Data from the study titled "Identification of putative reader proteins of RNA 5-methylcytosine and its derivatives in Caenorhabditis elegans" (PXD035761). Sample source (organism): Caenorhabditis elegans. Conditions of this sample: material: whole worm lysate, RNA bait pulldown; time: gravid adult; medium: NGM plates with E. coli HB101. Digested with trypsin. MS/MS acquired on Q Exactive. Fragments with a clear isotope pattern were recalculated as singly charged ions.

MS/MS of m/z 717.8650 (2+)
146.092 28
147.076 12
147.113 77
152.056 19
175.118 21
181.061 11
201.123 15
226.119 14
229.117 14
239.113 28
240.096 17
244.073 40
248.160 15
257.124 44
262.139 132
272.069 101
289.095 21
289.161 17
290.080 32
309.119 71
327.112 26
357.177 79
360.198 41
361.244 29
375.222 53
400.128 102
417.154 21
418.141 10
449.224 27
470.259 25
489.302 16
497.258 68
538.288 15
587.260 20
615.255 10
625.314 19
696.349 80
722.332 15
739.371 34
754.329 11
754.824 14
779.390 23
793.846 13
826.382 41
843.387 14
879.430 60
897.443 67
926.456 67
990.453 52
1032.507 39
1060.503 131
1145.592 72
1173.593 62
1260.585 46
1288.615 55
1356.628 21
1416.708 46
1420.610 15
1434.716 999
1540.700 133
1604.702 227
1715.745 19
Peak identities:
- 147.11: y1
- 262.14: y2
- 375.22: y3
- 538.29: y4
- 696.35: y6
- 739.37: b7
- 897.44: b9
- 449.22: b9++
- 1060.50: b10
- 1173.59: b11
- 1288.62: b12
- 879.43: b9-H2O
- 1032.51: a10
- 1145.59: a11
- 1434.72: precursor
- 357.18: int(AVEG)
Proposed peptide: APRDAVEGTYIDK
Probability: 90%
Modified residues: none
Chemical formula: C62H99N17O22
Mass error: +0.3 ppm
Intensity explained: 54%
Species: Caenorhabditis elegans
Stretches of unproven order: A1-E7, G8-T9